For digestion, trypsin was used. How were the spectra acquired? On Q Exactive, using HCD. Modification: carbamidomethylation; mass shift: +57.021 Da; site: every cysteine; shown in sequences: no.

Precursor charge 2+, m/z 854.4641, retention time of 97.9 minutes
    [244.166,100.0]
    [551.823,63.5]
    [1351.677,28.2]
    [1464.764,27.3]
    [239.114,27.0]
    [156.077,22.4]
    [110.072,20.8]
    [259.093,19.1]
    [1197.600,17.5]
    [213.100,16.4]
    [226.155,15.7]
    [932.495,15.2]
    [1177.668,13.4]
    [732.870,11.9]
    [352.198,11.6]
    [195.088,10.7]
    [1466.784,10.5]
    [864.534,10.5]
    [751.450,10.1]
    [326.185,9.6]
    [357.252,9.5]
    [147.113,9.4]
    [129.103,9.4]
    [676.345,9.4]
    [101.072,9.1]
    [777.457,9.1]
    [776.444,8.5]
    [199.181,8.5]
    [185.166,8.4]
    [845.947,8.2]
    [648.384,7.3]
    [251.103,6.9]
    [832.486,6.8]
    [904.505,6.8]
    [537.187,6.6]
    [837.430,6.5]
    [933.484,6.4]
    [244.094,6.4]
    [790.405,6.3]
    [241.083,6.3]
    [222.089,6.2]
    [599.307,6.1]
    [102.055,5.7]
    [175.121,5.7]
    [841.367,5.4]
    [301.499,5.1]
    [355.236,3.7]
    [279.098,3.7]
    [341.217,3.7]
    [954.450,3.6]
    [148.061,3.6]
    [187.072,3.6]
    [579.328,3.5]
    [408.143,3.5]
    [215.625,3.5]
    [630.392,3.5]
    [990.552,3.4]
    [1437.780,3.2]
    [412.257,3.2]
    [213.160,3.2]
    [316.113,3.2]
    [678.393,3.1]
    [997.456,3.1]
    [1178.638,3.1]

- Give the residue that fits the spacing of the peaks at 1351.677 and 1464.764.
  Gap: 113.087 | Match: leucine or isoleucine (L/I) | Residue mass: 113.084

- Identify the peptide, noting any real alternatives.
  LLQGVHQGAGFQDIPK
Conf.: very strong

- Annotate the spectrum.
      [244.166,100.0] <y2>
    [551.823,63.5] <unassigned>
    [1351.677,28.2] <b13>
    [1464.764,27.3] <b14>
    [239.114,27.0] <unassigned>
    [156.077,22.4] <unassigned>
    [110.072,20.8] <Imm-H>
    [259.093,19.1] <unassigned>
    [1197.600,17.5] <y11>
    [213.100,16.4] <unassigned>
    [226.155,15.7] <y2-18>
    [932.495,15.2] <y9>
    [1177.668,13.4] <unassigned>
    [732.870,11.9] <unassigned>
    [352.198,11.6] <unassigned>
    [195.088,10.7] <unassigned>
    [1466.784,10.5] <unassigned>
    [864.534,10.5] <unassigned>
    [751.450,10.1] <unassigned>
    [326.185,9.6] <unassigned>
    [357.252,9.5] <y3>
    [147.113,9.4] <y1>
    [129.103,9.4] <y1-18>
    [676.345,9.4] <b13^2+>
    [101.072,9.1] <Imm-Q>
    [777.457,9.1] <unassigned>
    [776.444,8.5] <b7>
    [199.181,8.5] <a2>
    [185.166,8.4] <unassigned>
    [845.947,8.2] <precursor-17^2+>
    [648.384,7.3] <b6>
    [251.103,6.9] <unassigned>
    [832.486,6.8] <unassigned>
    [904.505,6.8] <b9>
    [537.187,6.6] <unassigned>
    [837.430,6.5] <unassigned>
    [933.484,6.4] <unassigned>
    [244.094,6.4] <int(QD)>
    [790.405,6.3] <unassigned>
    [241.083,6.3] <unassigned>
    [222.089,6.2] <unassigned>
    [599.307,6.1] <y11^2+>
    [102.055,5.7] <unassigned>
    [175.121,5.7] <unassigned>
    [841.367,5.4] <unassigned>
    [301.499,5.1] <unassigned>
    [355.236,3.7] <b3>
    [279.098,3.7] <unassigned>
    [341.217,3.7] <unassigned>
    [954.450,3.6] <unassigned>
    [148.061,3.6] <unassigned>
    [187.072,3.6] <unassigned>
    [579.328,3.5] <unassigned>
    [408.143,3.5] <unassigned>
    [215.625,3.5] <unassigned>
    [630.392,3.5] <unassigned>
    [990.552,3.4] <unassigned>
    [1437.780,3.2] <unassigned>
    [412.257,3.2] <b4>
    [213.160,3.2] <unassigned>
    [316.113,3.2] <unassigned>
    [678.393,3.1] <unassigned>
    [997.456,3.1] <unassigned>
    [1178.638,3.1] <unassigned>